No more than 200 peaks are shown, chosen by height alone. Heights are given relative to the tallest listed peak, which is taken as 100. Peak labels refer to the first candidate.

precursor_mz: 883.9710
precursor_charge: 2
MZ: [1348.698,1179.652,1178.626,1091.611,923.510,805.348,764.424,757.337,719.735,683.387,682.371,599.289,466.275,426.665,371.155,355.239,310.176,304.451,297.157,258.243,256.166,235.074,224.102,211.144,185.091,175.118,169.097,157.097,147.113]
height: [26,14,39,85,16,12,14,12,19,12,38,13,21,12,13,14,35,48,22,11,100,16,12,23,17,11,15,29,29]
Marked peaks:
* 147.113 = y1
* 310.176 = y2
* 682.371 = y6
* 923.510 = y8
* 1091.611 = y10
* 1178.626 = y11
* 157.097 = b2
* 256.166 = b3
* 355.239 = b4
* 169.097 = internal PA
* 185.091 = internal SP
* 235.074 = internal SM[Oxidation]
* 297.157 = internal PAQ
Likeliest peptide: GVVVSM[Oxidation]SPAQLGTTIYK [firm, 99%]
Modified residues: oxidation on M6
Calculated monoisotopic mass: 1765.9284 Da
Precursor mass error: -0.6 ppm
Explained intensity: 62%
Backbone bonds with an ion: 9 of 16
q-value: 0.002
Observed mass: 1765.927 Da
Cleavage: one end was not made by the enzyme
Residues the ladder does not order: G1-V2, S5-M6, P8-A9, Q10-L11, G12-I15

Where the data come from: The sample was obtained from Homo sapiens. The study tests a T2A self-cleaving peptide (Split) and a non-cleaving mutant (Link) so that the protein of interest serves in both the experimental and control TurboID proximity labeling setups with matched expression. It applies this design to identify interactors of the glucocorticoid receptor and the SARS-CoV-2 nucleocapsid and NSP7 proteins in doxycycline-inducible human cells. Conditions of this sample: material: cells; extract: streptavidin pull-down of biotinylated proteins. The digestion used trypsin. Instrument for these spectra: Q Exactive HF. These are deconvoluted peaks, so an ion of higher charge, the precursor included, can appear at its 1+ m/z.